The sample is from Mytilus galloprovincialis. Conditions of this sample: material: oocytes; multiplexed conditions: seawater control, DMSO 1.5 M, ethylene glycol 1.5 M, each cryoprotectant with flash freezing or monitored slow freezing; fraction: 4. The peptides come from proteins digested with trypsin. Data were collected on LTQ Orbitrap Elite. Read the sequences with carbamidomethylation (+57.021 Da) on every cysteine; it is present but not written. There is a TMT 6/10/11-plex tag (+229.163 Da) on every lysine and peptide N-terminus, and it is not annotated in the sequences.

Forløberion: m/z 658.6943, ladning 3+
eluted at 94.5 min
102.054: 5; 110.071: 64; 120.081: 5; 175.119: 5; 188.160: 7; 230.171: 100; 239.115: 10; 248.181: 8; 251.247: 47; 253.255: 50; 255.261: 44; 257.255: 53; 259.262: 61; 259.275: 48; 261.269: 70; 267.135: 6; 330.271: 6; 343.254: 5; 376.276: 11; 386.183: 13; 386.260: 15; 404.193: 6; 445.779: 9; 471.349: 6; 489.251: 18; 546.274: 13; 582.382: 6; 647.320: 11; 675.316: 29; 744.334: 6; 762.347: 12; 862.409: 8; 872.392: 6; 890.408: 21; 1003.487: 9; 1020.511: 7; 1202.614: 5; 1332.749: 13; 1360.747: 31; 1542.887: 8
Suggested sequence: SGDGESQIKPIHTF (confidence 0.99)
Modified residues: only the fixed ones | Intensity explained: 44% | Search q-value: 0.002 | Protein's organism: Mytilus galloprovincialis | Termini: one end was not made by the enzyme
What each peak is:
- imm. E, 102.054
- imm. H, 110.071
- imm. F, 120.081
- tag ion, 230.171
- y2+, 267.135
- y3-H2O+, 386.183
- y3+, 404.193
- b3+, 489.251
- b4+, 546.274
- a5+, 647.320
- b5+, 675.316
- b6-H2O+, 744.334
- b6+, 762.347
- a7+, 862.409
- b7-H2O+, 872.392
- b7+, 890.408
- b8+, 1003.487
- a9+, 1332.749
- b9+, 1360.747